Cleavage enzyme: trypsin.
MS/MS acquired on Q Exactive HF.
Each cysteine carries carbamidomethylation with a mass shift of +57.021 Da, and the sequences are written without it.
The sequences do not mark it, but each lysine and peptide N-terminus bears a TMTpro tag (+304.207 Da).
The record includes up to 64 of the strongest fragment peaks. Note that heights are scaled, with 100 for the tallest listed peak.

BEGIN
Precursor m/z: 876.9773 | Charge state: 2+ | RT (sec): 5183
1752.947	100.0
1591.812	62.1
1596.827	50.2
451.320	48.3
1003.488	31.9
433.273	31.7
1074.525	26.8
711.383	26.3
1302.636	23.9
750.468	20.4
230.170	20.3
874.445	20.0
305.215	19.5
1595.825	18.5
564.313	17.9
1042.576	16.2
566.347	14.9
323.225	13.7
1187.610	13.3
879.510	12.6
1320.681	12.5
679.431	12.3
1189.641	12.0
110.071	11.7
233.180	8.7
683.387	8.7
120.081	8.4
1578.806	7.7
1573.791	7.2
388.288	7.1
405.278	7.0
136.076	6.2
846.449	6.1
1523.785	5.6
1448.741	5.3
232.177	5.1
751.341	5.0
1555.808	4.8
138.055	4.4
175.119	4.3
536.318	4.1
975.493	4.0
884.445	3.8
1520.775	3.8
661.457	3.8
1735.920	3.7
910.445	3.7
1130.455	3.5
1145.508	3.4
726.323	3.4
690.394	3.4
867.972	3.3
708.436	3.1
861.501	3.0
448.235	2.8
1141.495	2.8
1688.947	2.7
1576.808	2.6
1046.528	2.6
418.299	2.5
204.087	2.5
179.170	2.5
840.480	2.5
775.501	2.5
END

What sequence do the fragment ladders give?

Taking the precursor at m/z 876.9773 with its charge of 2+, we get a neutral mass of 1751.940 Da.

y ions, from the C-terminus, starting at water plus a proton (19.018):
y1 451.320: +432.302 = K(+304.21)
y2 566.347: +115.027 = D
y3 679.431: +113.084 = L/I
y4 750.468: +71.037 = A
y5 879.510: +129.042 = E
y6 1042.576: +163.066 = Y
y7 1189.641: +147.065 = F
y8 1320.681: +131.040 = M
Step from the last y ion to MH+: 432.27 = Q with the terminal +304.21

b ions, from the N-terminus, starting at a proton (1.007):
b1 433.273: +432.266 = Q with the terminal +304.21
b2 564.313: +131.040 = M
b3 711.383: +147.070 = F
b4 874.445: +163.062 = Y
b5 1003.488: +129.043 = E
b6 1074.525: +71.037 = A
b7 1187.610: +113.085 = L/I
b8 1302.636: +115.026 = D
Interval from the last b ion to the full peptide (MH+ less H2O): 432.30 = K(+304.21)

The peptide in the match is QMFYEALDK, at 1751.941 Da by calculation. These steps cannot tell L from I.

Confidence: high, 99%
Peak labels: 120.08 (F immonium), 136.08 (Y immonium), 305.22 (cleaved tag), 405.28 (a1), 433.27 (b1), 451.32 (y1), 536.32 (a2), 564.31 (b2), 566.35 (y2), 679.43 (y3), 683.39 (a3), 711.38 (b3), 750.47 (y4), 846.45 (a4), 861.50 (y5-H2O), 867.97 (prec-H2O^2), 874.45 (b4), 879.51 (y5), 975.49 (a5), 1003.49 (b5), 1042.58 (y6), 1046.53 (a6), 1074.53 (b6), 1187.61 (b7), 1189.64 (y7), 1302.64 (b8), 1320.68 (y8), 1752.95 (prec)